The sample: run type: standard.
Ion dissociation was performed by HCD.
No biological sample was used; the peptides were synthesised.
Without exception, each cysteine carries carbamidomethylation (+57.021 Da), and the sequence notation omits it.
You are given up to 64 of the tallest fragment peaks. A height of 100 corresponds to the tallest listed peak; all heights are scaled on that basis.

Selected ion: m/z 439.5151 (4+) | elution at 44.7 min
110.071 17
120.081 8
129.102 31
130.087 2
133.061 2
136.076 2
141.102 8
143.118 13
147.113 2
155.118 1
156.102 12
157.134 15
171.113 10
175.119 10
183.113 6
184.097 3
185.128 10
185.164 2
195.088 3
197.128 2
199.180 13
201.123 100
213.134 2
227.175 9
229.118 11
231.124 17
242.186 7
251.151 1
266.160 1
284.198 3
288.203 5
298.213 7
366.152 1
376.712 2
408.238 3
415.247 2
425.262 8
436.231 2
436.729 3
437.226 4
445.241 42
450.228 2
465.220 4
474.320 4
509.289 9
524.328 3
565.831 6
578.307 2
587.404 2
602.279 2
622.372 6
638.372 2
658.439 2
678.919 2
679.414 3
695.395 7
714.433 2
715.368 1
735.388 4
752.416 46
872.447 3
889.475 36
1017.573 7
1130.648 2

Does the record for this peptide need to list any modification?
No reportable modification.

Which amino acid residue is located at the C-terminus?
That is arginine (R).

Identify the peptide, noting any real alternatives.
DIVALLLKHGGNVHLR
Conf.: secure, 99%

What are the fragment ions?
110.07 H immonium
143.12 int(VA-CO)
157.13 int(AL-CO)
171.11 int(VA)
175.12 y1
185.13 int(AL)
195.09 int(HG)
199.18 int(LL-CO)
201.12 a2
213.13 y3++
227.18 int(LL)
229.12 b2
242.19 int(LK)
251.15 int(HL)
266.16 int(KH)
284.20 int(IVA)
288.20 y2
298.21 int(ALL)
366.15 int(HGGN)
376.71 y7++
408.24 y3-NH3
415.25 y11+++
425.26 y3
436.73 y8-NH3++
445.24 y8++
509.29 y9++
524.33 y4
565.83 y10++
622.37 y11++
638.37 y5
678.92 y12++
695.40 y6
714.43 y13++
735.39 y7-NH3
752.42 y7
872.45 y8-NH3
889.48 y8
1017.57 y9
1130.65 y10

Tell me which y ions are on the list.
y1, y2, y3, y4, y5, y6, y7, y8, y9, y10, y11, y12 and y13.

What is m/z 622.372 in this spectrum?
At m/z 622.372: y11++, corresponding to the last 11 residues (LLKHGGNVHLR), charge 2+.

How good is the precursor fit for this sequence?
With a calculated m/z of 439.5152, the error comes to -0.1 ppm.

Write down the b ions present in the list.
b2.